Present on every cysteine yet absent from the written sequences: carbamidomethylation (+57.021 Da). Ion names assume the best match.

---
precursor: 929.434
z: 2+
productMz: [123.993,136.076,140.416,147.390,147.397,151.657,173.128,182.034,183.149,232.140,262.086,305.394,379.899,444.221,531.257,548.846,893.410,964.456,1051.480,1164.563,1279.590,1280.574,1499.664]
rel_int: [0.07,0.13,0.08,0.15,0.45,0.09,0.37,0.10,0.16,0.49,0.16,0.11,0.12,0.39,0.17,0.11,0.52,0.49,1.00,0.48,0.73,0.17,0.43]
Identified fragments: 232.140 y2 +GR | 444.221 y4 +PD | 531.257 y5 +S | 893.410 y8 +SQF | 964.456 y9 +A | 1051.480 y10 +S | 1164.563 y11 +L | 1279.590 y12 +D | 1499.664 y14 +GY | 173.128 a2 | 136.076 Imm-Y
Match: SIGTGYDLSASQFSPDGR (99%)
PTMs: none | Monoisotopic mass: 1856.8541 Da | Matched intensity: 74% | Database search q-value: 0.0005 | Precursor neutral mass: 1856.853 Da | Cleavage: one end was not made by the enzyme | Residues the ladder does not order: S1-T4, G5-Y6, S11-F13, P15-D16, G17-R18

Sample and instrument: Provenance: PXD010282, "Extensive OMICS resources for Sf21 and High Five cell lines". Species in the dataset: Spodoptera frugiperda and Trichoplusia ni. Experimental condition: strain: High Five; material: cells; extract: tryptic peptides, high pH reversed-phase prefractionated; method: MaxQuant Andromeda peak list, HCD FTMS. Protein digestion was performed with trypsin. Peaks come from MaxQuant's processed lists, in which most multiply charged fragments are given as 1+.